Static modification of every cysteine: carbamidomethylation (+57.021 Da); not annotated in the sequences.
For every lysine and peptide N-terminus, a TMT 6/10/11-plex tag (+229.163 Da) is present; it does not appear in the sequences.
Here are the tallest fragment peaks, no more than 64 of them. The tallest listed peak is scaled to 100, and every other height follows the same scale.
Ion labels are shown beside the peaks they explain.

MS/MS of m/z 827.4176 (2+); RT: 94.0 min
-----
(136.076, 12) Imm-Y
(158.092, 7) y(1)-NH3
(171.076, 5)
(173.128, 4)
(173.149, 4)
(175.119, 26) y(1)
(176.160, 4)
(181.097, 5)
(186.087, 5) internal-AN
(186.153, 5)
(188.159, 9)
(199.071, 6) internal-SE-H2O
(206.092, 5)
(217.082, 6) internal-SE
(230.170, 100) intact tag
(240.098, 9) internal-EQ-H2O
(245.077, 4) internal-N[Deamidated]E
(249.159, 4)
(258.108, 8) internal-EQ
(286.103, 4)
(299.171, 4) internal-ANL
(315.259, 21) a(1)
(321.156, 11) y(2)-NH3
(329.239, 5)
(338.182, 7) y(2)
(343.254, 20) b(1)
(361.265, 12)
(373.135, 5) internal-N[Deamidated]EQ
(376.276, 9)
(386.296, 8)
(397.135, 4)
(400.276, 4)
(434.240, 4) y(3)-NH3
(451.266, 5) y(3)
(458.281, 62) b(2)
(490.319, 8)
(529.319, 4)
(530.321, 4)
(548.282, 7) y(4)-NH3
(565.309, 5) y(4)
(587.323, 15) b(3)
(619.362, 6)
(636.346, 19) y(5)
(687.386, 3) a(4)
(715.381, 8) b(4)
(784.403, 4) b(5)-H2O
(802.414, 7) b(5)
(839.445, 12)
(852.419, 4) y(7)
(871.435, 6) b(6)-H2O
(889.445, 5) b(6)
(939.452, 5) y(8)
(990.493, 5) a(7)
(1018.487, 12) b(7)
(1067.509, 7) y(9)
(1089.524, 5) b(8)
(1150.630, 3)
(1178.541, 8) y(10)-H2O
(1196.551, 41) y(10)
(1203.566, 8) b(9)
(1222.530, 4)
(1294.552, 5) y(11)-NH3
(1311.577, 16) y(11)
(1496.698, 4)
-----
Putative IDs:
- LN[Deamidated]EQSSEANLYR	almost certain
Modifications: deamidation on N2 | Molecular formula: C67[13C]4H113N18[15N]O26 | Theoretical neutral mass: 1652.8209 Da | Error: -0.1 ppm | Share of listed intensity explained: 79% | Backbone bonds with an ion: 11 of 11 | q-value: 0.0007 | Stretches of unproven order: none

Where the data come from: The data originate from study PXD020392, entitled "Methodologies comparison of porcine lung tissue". The sample analysed here came from Sus scrofa domesticus. The proteins were cleaved with trypsin. Fragmentation: HCD; instrument: Orbitrap Fusion Lumos.